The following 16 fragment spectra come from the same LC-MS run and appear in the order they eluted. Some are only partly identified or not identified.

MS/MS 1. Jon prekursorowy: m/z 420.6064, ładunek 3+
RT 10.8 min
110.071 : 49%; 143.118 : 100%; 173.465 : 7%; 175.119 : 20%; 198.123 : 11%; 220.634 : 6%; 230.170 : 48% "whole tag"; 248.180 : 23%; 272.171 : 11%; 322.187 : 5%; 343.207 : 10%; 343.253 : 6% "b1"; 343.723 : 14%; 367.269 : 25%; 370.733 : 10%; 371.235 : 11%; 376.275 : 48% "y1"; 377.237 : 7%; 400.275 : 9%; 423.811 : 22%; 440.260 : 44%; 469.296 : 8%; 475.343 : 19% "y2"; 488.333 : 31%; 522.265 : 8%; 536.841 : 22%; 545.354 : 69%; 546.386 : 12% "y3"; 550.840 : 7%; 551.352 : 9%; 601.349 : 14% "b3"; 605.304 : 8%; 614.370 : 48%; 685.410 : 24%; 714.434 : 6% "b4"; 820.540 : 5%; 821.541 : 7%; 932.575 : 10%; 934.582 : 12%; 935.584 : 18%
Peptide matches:
1. (tmt)-LEELAVK(tmt) (toss-up, 60%)
2. other (toss-up, 40%)
Likely also present: (tmt)-GLVDAHPPAR, charge 3, m/z 421.25; its peaks: 175.119 -> y1; 343.207 -> y3; 400.275 -> b2; 440.260 -> y4; 614.370 -> b4; 685.410 -> b5

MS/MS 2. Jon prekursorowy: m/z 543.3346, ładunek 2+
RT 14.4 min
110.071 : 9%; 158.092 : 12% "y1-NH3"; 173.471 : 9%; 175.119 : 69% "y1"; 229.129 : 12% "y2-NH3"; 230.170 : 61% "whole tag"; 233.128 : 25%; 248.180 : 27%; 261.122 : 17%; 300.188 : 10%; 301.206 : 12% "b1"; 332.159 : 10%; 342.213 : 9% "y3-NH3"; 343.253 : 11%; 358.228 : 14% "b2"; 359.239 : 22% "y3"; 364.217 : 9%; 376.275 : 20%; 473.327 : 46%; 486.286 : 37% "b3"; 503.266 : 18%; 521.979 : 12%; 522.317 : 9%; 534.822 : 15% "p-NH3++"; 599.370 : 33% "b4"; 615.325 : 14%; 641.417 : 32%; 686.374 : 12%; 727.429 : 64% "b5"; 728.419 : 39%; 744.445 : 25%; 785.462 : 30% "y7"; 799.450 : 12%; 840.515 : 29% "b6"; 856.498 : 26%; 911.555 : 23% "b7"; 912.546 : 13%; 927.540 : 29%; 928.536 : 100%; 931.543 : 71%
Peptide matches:
1. (tmt)-AGQLQLAR (very likely, 95%)

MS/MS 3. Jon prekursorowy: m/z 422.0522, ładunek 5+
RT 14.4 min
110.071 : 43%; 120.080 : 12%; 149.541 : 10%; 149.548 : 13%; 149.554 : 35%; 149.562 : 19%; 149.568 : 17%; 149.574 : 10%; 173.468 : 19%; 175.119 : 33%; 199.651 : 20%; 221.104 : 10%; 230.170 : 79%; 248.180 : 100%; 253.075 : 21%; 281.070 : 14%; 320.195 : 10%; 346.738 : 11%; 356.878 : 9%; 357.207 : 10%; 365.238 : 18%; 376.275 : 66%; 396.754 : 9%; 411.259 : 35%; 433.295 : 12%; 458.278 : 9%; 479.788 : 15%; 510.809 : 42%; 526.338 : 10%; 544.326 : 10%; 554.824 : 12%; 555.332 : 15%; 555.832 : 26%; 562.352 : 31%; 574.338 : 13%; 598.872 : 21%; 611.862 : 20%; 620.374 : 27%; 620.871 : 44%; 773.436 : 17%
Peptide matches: not identified

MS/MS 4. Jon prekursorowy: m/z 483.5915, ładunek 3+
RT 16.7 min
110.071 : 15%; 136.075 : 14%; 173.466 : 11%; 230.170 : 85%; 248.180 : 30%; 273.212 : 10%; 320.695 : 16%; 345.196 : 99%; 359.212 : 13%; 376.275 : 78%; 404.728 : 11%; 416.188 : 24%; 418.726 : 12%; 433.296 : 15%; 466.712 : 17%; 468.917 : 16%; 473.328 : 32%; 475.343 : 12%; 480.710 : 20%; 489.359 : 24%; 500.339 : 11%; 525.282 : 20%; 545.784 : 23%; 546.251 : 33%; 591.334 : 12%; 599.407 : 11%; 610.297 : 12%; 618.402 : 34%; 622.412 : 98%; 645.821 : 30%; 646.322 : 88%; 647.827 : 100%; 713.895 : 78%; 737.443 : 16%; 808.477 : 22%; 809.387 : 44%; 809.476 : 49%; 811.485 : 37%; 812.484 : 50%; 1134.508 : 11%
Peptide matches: unknown

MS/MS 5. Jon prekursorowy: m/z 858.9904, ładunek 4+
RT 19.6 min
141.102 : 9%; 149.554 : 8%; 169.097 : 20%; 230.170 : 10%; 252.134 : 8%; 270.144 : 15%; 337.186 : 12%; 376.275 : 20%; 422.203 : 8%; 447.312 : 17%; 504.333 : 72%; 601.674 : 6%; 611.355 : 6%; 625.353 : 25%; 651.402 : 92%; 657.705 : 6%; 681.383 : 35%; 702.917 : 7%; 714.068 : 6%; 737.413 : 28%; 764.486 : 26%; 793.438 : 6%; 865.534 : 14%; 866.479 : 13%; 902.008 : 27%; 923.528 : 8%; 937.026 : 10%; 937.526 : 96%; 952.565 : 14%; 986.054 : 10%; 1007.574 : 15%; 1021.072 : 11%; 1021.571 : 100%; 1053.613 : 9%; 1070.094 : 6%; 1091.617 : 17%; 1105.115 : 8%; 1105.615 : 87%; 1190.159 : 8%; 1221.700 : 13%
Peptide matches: unidentified

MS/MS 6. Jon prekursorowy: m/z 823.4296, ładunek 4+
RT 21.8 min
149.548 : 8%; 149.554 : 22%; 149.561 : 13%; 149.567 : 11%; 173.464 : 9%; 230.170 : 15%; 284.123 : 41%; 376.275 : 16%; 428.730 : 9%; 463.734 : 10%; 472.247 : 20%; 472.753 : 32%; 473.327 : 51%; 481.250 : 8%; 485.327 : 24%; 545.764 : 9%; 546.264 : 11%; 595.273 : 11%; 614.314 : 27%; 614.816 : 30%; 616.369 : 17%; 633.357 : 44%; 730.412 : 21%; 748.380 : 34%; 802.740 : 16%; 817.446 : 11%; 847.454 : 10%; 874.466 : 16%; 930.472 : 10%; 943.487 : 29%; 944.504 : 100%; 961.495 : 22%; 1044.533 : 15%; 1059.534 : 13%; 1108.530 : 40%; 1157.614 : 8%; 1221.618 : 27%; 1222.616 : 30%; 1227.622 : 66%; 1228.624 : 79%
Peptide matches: no peptide assigned

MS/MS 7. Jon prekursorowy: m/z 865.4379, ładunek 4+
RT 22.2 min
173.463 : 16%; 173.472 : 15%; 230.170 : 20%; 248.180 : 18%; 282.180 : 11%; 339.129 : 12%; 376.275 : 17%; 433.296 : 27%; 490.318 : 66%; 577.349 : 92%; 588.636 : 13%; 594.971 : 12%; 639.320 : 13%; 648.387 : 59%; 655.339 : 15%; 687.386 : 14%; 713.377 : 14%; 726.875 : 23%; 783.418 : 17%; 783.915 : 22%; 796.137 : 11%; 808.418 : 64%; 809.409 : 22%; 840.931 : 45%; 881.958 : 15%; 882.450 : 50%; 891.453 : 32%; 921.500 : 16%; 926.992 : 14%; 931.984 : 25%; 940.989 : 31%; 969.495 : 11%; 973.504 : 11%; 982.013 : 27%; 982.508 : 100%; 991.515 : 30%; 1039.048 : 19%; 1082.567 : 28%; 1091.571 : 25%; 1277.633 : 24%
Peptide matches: unknown

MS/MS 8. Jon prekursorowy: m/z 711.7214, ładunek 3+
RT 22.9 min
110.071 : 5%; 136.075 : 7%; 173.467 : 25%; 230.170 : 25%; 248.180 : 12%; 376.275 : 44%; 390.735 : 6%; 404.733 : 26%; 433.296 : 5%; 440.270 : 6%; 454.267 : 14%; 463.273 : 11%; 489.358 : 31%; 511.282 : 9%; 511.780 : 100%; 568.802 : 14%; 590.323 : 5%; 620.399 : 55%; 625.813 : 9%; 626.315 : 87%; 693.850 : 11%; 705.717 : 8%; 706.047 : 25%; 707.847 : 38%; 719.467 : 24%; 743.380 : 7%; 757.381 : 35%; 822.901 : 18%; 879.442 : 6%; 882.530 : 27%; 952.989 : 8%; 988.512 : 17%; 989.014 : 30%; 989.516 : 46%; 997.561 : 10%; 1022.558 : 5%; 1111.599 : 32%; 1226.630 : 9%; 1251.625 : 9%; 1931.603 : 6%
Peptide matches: no peptide assigned

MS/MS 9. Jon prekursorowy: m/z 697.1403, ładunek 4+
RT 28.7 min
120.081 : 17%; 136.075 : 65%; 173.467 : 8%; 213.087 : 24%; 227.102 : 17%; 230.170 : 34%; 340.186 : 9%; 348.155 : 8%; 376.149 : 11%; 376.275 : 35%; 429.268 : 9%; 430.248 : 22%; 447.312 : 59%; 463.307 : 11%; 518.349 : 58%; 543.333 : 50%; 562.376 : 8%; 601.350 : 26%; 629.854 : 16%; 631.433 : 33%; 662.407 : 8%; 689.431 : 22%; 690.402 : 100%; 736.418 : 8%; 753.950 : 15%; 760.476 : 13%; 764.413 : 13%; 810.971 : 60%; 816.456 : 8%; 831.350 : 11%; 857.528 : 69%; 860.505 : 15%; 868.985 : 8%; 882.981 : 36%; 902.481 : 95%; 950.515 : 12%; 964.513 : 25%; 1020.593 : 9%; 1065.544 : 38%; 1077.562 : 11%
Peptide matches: no reliable match

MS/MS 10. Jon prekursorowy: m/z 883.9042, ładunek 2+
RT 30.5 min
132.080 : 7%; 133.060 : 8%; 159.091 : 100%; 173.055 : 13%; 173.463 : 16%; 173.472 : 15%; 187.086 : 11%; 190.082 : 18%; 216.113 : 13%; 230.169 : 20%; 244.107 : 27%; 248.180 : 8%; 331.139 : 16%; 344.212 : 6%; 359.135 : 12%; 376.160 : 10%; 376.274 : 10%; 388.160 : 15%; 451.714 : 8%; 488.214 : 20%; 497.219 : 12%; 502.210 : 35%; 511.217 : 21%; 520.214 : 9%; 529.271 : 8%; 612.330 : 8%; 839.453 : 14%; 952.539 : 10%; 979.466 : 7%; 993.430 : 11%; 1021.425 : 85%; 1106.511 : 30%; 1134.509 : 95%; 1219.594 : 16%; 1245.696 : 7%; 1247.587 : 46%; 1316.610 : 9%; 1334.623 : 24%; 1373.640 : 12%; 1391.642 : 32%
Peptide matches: no reliable match

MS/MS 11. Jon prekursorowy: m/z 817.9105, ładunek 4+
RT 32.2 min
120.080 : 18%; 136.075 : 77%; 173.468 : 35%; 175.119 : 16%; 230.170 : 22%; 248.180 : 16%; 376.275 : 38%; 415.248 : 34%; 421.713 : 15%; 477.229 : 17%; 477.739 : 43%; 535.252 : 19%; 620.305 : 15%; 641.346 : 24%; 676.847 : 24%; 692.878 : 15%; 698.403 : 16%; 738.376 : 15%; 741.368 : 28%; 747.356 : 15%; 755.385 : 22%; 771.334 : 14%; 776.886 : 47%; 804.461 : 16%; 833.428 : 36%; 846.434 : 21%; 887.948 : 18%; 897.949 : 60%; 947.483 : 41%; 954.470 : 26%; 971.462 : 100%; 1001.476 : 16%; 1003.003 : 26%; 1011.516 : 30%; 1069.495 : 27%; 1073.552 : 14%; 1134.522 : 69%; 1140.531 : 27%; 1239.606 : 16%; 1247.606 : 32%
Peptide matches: no confident match

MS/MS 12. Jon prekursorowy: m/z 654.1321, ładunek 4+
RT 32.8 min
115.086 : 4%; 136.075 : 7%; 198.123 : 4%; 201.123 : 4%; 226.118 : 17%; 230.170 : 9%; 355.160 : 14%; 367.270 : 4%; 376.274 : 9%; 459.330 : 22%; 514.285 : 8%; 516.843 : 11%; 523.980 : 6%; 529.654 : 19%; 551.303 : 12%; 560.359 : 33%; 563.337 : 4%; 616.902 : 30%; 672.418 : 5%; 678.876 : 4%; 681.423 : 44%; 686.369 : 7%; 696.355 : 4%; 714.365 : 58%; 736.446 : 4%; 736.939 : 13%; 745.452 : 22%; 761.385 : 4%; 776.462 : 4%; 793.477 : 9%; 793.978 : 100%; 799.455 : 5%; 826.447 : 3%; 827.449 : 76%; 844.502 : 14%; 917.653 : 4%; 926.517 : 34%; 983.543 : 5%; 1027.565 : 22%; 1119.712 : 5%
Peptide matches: not identified

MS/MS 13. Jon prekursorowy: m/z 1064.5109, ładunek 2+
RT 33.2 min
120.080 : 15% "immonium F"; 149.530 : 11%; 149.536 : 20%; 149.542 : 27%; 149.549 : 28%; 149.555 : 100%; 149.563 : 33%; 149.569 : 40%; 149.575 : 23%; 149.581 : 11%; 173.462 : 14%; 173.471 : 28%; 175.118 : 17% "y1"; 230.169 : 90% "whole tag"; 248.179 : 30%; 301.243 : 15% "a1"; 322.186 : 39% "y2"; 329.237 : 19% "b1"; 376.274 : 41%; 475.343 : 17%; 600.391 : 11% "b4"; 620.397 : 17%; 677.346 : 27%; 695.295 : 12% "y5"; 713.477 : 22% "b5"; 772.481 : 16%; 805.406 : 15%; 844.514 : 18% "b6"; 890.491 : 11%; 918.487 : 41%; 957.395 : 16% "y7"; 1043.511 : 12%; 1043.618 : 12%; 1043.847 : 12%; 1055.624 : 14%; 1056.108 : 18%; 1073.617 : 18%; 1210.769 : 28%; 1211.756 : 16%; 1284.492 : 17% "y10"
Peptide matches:
1. (tmt)-VLTGLMPDDFDEEDFR (very likely, 95%)

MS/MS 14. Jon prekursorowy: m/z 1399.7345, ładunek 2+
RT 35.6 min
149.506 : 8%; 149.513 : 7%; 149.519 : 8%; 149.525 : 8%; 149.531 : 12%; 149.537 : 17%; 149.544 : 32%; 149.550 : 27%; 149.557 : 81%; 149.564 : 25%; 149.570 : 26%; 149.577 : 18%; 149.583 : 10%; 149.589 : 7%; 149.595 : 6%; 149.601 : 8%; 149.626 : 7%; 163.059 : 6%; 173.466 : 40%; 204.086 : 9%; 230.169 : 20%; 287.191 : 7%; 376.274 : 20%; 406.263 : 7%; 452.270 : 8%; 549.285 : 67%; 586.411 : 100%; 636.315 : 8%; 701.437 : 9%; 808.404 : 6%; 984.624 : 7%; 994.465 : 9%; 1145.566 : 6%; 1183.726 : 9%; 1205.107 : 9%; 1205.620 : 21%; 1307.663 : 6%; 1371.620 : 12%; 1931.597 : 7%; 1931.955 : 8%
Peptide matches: unassigned

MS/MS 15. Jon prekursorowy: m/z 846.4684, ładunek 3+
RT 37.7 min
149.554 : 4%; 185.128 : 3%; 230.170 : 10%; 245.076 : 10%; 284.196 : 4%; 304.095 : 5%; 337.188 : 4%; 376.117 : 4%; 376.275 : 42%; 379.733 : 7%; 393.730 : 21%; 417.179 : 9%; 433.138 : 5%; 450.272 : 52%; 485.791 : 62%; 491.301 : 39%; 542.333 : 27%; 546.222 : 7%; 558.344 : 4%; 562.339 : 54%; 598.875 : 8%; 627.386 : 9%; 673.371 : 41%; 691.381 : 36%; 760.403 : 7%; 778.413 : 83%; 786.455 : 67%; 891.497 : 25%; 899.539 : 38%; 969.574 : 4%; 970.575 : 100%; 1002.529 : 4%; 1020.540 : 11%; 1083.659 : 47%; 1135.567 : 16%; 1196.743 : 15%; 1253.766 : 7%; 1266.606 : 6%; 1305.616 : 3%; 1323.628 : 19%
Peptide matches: unidentified

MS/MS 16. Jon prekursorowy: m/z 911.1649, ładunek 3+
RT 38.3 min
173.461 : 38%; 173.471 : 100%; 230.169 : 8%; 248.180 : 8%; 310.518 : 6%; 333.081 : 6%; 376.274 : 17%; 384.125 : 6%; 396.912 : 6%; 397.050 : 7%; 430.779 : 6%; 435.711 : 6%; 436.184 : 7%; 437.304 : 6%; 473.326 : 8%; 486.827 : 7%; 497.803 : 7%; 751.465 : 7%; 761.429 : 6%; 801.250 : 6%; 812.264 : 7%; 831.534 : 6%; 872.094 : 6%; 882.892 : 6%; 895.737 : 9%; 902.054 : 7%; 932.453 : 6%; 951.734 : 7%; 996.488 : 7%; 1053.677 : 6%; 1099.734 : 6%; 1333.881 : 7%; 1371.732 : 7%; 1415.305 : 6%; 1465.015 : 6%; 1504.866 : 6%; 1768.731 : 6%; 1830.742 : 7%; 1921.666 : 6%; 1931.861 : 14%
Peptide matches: not identified

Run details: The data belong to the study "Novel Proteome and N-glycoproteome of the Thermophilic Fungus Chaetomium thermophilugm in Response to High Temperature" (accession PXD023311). In terms of species, the sample is from Thermochaetoides thermophila. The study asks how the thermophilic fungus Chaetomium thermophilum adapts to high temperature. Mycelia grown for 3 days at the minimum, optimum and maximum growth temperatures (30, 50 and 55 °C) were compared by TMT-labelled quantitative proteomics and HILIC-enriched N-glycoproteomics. Sample conditions: strain: CGMCC 3.17990; material: mycelium; medium: CCM medium; time: 3 days growth; temperature: 30, 50 and 55 °C mixed in one TMT set; fraction: 3. The protein sample was treated with trypsin for digestion. These are HCD spectra acquired on Q Exactive Plus.